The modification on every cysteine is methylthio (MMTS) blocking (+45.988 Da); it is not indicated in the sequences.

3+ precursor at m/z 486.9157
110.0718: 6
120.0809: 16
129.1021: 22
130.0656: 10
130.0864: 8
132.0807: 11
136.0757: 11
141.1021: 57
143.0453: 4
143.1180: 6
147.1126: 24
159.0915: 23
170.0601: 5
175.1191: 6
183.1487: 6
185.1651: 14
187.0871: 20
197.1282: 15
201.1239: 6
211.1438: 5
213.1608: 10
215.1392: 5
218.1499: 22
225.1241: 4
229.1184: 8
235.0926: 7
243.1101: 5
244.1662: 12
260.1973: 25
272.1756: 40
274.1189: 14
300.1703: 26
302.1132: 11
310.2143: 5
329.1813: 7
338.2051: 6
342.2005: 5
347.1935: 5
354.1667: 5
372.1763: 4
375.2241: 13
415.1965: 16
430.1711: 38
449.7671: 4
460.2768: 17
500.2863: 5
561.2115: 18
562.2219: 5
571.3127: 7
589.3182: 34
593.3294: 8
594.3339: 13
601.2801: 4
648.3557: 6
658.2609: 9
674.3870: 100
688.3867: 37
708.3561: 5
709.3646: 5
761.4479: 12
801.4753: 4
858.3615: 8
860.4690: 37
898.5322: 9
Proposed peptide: DWQMPLVELEAK
Chance of being right: 0.99
Modifications: none; Chemical formula: C66H103N15O20S; Theoretical neutral mass: 1457.7225 Da; Error: +1.9 ppm; Intensity explained: 36%; Cleavages seen: 10 of 11; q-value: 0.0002; Measured neutral mass: 1457.725 Da; Residues whose order the peaks leave open: D1-W2
Peak labels: y1-H2O+ at 129.1021, y1-NH3+ at 130.0864, y1+ at 147.1126, imm W at 159.0915, y2-NH3+ at 201.1239, y2+ at 218.1499, a2+ at 274.1189, b2+ at 302.1132, internal-PLV at 310.2143, y3-H2O+ at 329.1813, internal-LVE at 342.2005, y3+ at 347.1935, internal-ELE-H2O at 354.1667, internal-ELE at 372.1763, b3+ at 430.1711, y8++ at 449.7671, y4+ at 460.2768, b4+ at 561.2115, y5-H2O+ at 571.3127, y5+ at 589.3182, b5+ at 658.2609, y6+ at 688.3867, y7+ at 801.4753

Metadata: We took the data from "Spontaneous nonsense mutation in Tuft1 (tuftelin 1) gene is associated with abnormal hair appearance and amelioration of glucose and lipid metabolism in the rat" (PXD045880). The origin of the sample is Rattus norvegicus. The study asks how a spontaneous nonsense mutation in the Tuft1 gene, found in the BXH6 recombinant inbred rat strain, affects glucose and lipid metabolism. Liver proteomes of four wild-type and four Tuft1 mutant BXH6 rats were compared by label-free DDA proteomics. The proteins underwent trypsin digestion. Peptides were fragmented with HCD and the spectra were recorded on Orbitrap Exploris 480.